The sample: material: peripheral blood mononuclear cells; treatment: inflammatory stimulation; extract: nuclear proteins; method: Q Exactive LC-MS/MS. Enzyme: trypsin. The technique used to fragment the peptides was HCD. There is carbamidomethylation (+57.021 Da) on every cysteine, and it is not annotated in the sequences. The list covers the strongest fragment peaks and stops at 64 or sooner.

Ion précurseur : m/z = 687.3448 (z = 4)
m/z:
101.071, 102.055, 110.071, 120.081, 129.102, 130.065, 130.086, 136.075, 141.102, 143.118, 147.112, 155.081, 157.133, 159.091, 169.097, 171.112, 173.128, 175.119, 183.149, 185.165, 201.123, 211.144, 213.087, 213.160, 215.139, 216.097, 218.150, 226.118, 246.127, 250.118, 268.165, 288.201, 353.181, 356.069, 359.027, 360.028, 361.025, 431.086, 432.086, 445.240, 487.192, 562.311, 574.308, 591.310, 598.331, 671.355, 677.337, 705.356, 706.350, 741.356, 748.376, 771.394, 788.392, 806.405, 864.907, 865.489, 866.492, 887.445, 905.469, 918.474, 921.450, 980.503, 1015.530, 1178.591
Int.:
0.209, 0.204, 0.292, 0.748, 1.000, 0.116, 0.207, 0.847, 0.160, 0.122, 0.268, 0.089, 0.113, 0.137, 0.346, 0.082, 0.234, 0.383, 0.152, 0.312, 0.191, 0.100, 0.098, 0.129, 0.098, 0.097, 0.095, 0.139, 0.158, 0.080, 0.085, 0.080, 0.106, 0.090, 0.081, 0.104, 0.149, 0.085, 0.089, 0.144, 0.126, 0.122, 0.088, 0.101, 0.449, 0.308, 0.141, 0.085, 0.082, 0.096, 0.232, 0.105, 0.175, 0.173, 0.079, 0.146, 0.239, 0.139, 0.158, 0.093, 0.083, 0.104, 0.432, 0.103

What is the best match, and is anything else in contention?
- KDLYANTVLSGGTTM(+15.99)YPGIADRMQK | 99%

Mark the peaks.
101.071 = imm(Q) | 129.102 = y1-H2O | 130.086 = y1-NH3 | 136.075 = imm(Y) | 147.112 = y1 | 216.097 = int GGT | 226.118 = b2-H2O | 268.165 = int PGI | 353.181 = b6++ | 562.311 = y4 | 591.310 = b5 | 677.337 = y5 | 705.356 = b6 | 748.376 = y6 | 788.392 = b7-H2O | 806.405 = b7 | 864.907 = y16++ | 905.469 = b8 | 918.474 = y8 | 921.450 = y17++ | 1015.530 = y9 | 1178.591 = y10